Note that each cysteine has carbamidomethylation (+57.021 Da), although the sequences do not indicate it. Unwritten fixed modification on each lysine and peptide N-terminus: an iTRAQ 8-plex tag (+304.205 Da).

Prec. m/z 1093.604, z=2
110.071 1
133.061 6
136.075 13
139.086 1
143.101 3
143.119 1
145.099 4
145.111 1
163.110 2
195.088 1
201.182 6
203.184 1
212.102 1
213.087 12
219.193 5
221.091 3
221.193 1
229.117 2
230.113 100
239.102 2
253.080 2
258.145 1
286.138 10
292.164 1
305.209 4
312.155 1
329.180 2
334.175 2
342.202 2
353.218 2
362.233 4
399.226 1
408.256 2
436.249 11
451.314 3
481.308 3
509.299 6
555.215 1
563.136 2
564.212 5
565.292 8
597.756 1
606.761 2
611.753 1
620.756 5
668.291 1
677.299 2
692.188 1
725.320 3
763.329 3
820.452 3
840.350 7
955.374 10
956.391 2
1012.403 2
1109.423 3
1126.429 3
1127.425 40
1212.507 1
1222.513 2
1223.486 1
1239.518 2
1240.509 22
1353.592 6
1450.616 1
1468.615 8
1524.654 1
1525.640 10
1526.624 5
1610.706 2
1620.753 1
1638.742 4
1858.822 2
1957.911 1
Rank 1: unidentified

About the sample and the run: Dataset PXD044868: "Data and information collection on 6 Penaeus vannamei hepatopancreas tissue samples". The sample under study is from Penaeus vannamei. Experimental condition: material: hepatopancreas; treatment: white spot syndrome virus infection; time: 12 h post infection. Protease: trypsin. Measurements were performed with Q Exactive HF as the instrument.